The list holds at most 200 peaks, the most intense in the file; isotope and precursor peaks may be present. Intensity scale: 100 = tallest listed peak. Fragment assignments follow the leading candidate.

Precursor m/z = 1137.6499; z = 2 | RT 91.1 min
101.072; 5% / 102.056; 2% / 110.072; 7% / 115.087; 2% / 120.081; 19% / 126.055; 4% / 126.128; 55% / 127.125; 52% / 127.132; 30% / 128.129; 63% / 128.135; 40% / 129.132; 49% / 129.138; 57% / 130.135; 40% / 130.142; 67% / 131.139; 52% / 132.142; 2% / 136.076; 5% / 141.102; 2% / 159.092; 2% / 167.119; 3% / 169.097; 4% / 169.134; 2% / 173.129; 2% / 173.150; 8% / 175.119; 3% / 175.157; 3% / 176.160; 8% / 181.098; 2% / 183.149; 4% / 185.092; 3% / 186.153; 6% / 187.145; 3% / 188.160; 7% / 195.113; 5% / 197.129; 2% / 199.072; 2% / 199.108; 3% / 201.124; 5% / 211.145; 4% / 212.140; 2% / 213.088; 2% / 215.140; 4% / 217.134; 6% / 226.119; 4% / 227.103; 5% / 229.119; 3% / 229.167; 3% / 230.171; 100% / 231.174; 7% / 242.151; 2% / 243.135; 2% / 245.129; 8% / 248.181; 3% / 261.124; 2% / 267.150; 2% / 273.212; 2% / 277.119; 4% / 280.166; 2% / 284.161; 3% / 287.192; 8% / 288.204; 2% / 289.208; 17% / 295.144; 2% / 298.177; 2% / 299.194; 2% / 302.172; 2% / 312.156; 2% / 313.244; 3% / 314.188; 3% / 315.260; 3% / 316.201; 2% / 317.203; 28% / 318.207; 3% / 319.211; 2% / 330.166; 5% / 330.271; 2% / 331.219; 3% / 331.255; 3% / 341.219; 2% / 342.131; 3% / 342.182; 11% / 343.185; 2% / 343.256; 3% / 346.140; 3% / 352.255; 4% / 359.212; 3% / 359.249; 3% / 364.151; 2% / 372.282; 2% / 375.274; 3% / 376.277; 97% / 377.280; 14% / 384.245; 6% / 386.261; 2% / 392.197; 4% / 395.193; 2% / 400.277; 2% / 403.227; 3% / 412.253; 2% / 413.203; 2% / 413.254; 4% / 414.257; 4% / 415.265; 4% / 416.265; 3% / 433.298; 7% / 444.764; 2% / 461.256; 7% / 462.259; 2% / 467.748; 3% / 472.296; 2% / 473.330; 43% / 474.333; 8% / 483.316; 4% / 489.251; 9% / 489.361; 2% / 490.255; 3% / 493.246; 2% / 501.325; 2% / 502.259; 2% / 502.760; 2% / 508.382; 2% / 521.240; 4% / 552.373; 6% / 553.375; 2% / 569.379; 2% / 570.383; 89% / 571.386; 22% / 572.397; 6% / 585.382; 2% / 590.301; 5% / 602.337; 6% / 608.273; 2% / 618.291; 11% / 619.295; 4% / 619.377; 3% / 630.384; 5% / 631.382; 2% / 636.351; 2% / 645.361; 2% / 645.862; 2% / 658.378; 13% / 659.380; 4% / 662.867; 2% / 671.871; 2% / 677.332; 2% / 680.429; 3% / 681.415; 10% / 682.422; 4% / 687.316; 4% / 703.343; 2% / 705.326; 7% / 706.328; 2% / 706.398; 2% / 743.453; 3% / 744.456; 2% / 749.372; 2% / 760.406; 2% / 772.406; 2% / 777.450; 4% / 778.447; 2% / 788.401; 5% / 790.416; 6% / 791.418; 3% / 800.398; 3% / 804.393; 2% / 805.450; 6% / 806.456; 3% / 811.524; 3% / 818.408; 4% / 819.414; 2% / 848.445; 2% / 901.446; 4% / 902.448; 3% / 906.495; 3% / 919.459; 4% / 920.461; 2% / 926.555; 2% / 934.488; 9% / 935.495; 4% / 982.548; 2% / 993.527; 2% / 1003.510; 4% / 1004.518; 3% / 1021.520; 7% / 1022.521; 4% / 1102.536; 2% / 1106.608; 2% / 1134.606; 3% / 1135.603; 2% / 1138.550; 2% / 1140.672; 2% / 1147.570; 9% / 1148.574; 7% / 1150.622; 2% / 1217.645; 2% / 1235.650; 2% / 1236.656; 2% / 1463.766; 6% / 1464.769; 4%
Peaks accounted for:
y1 +K[+229.1629] 376.277
y2 +P 473.330
y3 +P 570.383
y5 +LQ 811.524
y6 +D 926.555
b1 +[+229.1629]-S 317.203
b4 +PPF 658.378
b5 +F 805.450
b6 +E 934.488
b7 +S 1021.520
b8 +L 1134.606
b9 +T 1235.650
b11 +LD 1463.766
y1-NH3 359.249
y3-H2O 552.373
y4-H2O 680.429
y4-NH3 681.415
b7-H2O 1003.510
b9-H2O 1217.645
a1 289.208
a2 386.261
a3 483.316
a4 630.384
a5 777.450
a6 906.495
a7 993.527
a8 1106.608
int. PP-CO 167.119
int. SL-CO 173.129
int. LT-CO 187.145
int. PP 195.113
int. LT-H2O 197.129
int. SL 201.124
int. LT 215.140
int. PF-CO 217.134
int. QP 226.119
int. LD 229.119
int. LQ 242.151
int. PF 245.129
int. FF-CO 267.150
int. FE 277.119
int. SLT-H2O 284.161
int. FF 295.144
int. SLT 302.172
int. ESL-H2O 312.156
int. ESL 330.166
int. PPF 342.182
int. FES-H2O 346.140
int. FES 364.151
int. PFF 392.197
int. PPFF 489.251
int. PFFE 521.240
int. PFFES 608.273
int. PPFFE 618.291
int. PPFFES 705.326
immonium Q 101.072
immonium E 102.056
immonium F 120.081
intact tag 230.171
tag reporter 126.128
tag reporter 127.125
tag reporter 127.132
tag reporter 128.129
tag reporter 128.135
tag reporter 129.132
tag reporter 129.138
tag reporter 130.135
tag reporter 130.142
tag reporter 131.139
tag reporter isotope 132.142
intact tag isotope 231.174
b1 isotope 318.207
int. PPF isotope 343.185
y1 isotope 377.280
y2 isotope 474.333
int. PPFF isotope 490.255
y3-H2O isotope 553.375
y3 isotope 571.386
int. PPFFE isotope 619.295
a4 isotope 631.382
b4 isotope 659.380
y4-NH3 isotope 682.422
int. PPFFES isotope 706.328
a5 isotope 778.447
b5 isotope 806.456
b6 isotope 935.495
b7-H2O isotope 1004.518
b7 isotope 1022.521
b8 isotope 1135.603
b9 isotope 1236.656
b11 isotope 1464.769
Proposed peptide: [+229.1629]-SPPFFESLTLDLQPPK[+229.1629] (0.99)
Modifications: a TMT 6/10/11-plex tag on the N-terminus and a TMT 6/10/11-plex tag on K16
Elemental formula: C102[13C]8H170N20[15N]2O29
Mass error: +6.1 ppm
Bonds covered: 12 of 15
Taxon: Mus musculus
Measured neutral mass: 2273.285 Da
Order taken from the database: P2-F4, L12-Q13

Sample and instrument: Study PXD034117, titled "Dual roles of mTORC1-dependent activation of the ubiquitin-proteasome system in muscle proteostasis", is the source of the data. The sample was taken from Mus musculus. Sample conditions: material: skeletal muscle. The proteins had been digested by trypsin. Mass spectrometer used: Q Exactive HF.